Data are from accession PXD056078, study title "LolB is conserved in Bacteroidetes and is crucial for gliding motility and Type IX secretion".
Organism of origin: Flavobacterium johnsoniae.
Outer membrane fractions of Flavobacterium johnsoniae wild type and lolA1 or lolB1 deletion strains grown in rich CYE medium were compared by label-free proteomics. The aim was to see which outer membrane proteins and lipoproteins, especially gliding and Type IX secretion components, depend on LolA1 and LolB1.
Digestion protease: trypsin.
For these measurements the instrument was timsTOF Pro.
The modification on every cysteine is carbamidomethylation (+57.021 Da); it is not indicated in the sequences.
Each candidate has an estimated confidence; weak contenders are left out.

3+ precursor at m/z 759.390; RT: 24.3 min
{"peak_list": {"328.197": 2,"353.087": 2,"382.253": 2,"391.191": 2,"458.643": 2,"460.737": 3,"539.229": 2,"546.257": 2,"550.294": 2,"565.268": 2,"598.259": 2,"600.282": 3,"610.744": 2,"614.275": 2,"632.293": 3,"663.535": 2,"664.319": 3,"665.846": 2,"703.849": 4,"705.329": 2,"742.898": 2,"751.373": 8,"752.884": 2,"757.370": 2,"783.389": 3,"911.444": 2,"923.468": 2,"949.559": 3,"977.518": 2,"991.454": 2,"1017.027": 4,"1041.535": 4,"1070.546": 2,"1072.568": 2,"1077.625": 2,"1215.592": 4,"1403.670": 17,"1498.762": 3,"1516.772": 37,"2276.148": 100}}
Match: HGQSAIYYAHAGAGELHLRPK [90%]
PTMs: none; Chemical formula: C102H154N32O28; Calculated monoisotopic mass: 2275.1610 Da; Intensity explained: 11%; Backbone bonds with an ion: 8 of 20; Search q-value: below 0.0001; Observed mass: 2275.148 Da
Peaks accounted for:
382.25 → y6^2+
949.56 → y8
1077.63 → y10
977.52 → y18^2+
1041.54 → y19^2+
757.37 → b7
991.45 → b9
600.28 → b11^2+
664.32 → b13^2+
1017.03 → b19^2+